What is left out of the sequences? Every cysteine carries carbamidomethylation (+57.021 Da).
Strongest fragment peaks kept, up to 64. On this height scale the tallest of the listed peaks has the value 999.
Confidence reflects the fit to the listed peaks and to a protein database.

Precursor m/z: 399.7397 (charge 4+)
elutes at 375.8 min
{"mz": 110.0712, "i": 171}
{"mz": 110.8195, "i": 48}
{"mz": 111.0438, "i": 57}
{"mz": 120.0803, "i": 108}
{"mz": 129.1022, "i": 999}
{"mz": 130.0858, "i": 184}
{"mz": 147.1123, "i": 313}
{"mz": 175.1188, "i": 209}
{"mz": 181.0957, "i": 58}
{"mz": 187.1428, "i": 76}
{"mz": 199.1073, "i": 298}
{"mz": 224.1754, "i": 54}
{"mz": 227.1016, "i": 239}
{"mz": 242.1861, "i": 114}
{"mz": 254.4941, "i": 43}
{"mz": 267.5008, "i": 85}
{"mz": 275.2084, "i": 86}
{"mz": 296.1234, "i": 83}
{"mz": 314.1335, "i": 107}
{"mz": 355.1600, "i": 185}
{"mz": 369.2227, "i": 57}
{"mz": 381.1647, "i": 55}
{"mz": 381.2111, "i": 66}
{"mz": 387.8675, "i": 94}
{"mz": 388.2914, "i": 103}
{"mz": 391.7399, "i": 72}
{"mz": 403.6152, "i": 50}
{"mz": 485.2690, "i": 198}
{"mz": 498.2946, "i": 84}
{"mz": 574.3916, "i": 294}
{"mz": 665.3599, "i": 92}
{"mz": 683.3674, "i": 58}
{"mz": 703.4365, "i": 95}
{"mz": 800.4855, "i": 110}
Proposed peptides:
1. NEKLPTLPESVLKK - 0.99
PTMs: none; Precursor error: +0.2 ppm; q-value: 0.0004; Residues the ladder does not order: N1-L4, P5-T6, S10-V11
Assignments: 129.1022 y1-H2O; 130.0858 y1-NH3; 147.1123 y1; 267.5008 y7+++; 275.2084 y2; 296.1234 int. PES-H2O; 314.1335 int. PES; 355.1600 b3-NH3; 388.2914 y3; 391.7399 y7-H2O++; 485.2690 b4; 574.3916 y5; 665.3599 b6-H2O; 683.3674 b6; 703.4365 y6; 800.4855 y7

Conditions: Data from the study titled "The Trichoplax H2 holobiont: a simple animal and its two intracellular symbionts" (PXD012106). Sampled organism(s): Trichoplax sp. H2. Recorded for this sample: material: whole animals. The peptides come from proteins digested with trypsin. Precursors were fragmented using HCD; instrument: Q Exactive.